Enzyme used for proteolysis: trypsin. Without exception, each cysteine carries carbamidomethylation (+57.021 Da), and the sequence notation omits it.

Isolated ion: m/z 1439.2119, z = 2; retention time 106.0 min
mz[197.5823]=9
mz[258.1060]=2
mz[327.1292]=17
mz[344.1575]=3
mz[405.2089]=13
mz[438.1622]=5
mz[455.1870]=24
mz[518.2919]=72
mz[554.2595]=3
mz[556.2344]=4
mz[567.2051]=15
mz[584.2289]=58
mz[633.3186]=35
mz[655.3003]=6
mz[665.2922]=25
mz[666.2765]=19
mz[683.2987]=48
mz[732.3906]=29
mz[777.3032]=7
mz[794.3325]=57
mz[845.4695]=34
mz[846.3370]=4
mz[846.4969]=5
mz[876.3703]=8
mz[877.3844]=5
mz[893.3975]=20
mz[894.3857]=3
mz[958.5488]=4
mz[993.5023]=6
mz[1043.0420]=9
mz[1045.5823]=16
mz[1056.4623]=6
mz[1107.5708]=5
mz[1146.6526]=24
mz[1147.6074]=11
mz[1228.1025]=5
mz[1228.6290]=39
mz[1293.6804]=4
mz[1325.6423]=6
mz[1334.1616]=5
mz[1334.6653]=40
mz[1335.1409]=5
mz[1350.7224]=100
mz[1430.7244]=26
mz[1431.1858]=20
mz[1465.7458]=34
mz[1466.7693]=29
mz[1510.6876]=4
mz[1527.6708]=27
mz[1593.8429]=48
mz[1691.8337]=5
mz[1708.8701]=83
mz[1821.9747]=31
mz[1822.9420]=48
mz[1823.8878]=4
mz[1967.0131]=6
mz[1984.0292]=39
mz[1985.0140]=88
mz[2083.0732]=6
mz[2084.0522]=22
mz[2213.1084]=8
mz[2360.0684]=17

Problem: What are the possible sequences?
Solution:
1) [Gln->pyro-Glu]-QVPDNQEVYIDKDGFTSIIVDITER	99%

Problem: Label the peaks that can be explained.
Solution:
| m/z | ion |
|---|---|
| 258.1060 | int QE |
| 327.1292 | int PDN |
| 405.2089 | y3 |
| 455.1870 | int PDNQ |
| 518.2919 | y4 |
| 584.2289 | int PDNQE |
| 633.3186 | y5 |
| 665.2922 | b6 |
| 683.2987 | int PDNQEV |
| 732.3906 | y6 |
| 777.3032 | b7-NH3 |
| 794.3325 | b7 |
| 845.4695 | y7 |
| 876.3703 | b8-NH3 |
| 893.3975 | b8 |
| 958.5488 | y8 |
| 1045.5823 | y9 |
| 1056.4623 | b9 |
| 1146.6526 | y10 |
| 1228.1025 | y21++ |
| 1293.6804 | y11 |
| 1325.6423 | y23-NH3++ |
| 1334.1616 | y23++ |
| 1350.7224 | y12 |
| 1465.7458 | y13 |
| 1510.6876 | b13-NH3 |
| 1527.6708 | b13 |
| 1593.8429 | y14 |
| 1691.8337 | y15-NH3 |
| 1708.8701 | y15 |
| 1821.9747 | y16 |
| 1967.0131 | y17-H2O |
| 1985.0140 | y17 |
| 2084.0522 | y18 |
| 2213.1084 | y19 |

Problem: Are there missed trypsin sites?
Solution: 1 missed: after K12.

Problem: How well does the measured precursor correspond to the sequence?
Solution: Since the calculated m/z is 1439.2113, the error works out to +0.4 ppm.